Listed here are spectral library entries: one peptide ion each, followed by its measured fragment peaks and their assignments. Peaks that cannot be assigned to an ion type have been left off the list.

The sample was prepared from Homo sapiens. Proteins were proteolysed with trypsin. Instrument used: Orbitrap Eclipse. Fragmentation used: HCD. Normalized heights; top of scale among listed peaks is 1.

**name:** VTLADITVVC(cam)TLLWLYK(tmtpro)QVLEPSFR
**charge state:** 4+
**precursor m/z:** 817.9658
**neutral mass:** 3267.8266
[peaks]
120.081(0.104) [imm. F]
136.076(0.101) [imm. Y]
158.092(0.054) [y1-17]
159.092(0.802) [imm. W]
173.128(0.301) [a2]
175.119(0.190) [y1]
183.113(0.214) [b2-18]
187.144(0.111) [TL-28 internal]
197.128(0.113) [TL-18 internal]
201.123(0.387) [b2]
215.139(0.194) [TL internal]
272.176(0.059) [LW-28 internal]
286.175(0.073) [TLA internal]
296.197(0.303) [b3-18]
300.155(0.191) [LAD internal]
300.171(0.160) [LW internal]
300.192(0.099) [TVV internal]
305.214(0.267) [cleaved tag]
312.155(0.097) [DIT-18 internal]
314.207(0.055) [b3]
330.166(0.056) [DIT internal]
357.159(0.079) [C(cam)TL-18 internal]
375.170(0.143) [C(cam)TL internal]
385.244(0.109) [b4]
401.203(0.221) [TLAD internal]
413.255(0.071) [LLW internal]
482.260(0.131) [b5-18]
489.245(0.185) [y4-17]
500.272(0.173) [b5]
506.272(1.000) [y4]
561.369(0.053) [K(tmtpro)Q internal]
595.345(0.093) [b6-18]
596.374(0.094) [YK(tmtpro) internal]
613.355(0.181) [b6]
617.304(0.057) [y5-18]
635.315(0.229) [y5]
696.393(0.198) [b7-18]
704.417(0.154) [y9(2+)]
704.919(0.174) [y9(2+)+i]
709.458(0.093) [LYK(tmtpro) internal]
714.404(0.071) [b7]
724.431(0.223) [YK(tmtpro)Q internal]
748.399(0.666) [y6]
785.949(0.285) [y10(2+)]
786.451(0.366) [y10(2+)+i]
795.461(0.182) [b8-18]
813.471(0.162) [b8]
837.515(0.084) [LYK(tmtpro)Q internal]
842.491(0.081) [y11(2+)]
847.467(0.191) [y7]
894.524(0.054) [b9-18]
895.535(0.093) [WLYK(tmtpro) internal]
912.544(0.056) [b9]
935.531(0.131) [y12(2+)]
936.032(0.232) [y12(2+)+i]
958.502(0.094) [y8-17]
975.525(0.324) [y8]
1570.887(0.056) [y10]
Reliability: very strong, 99%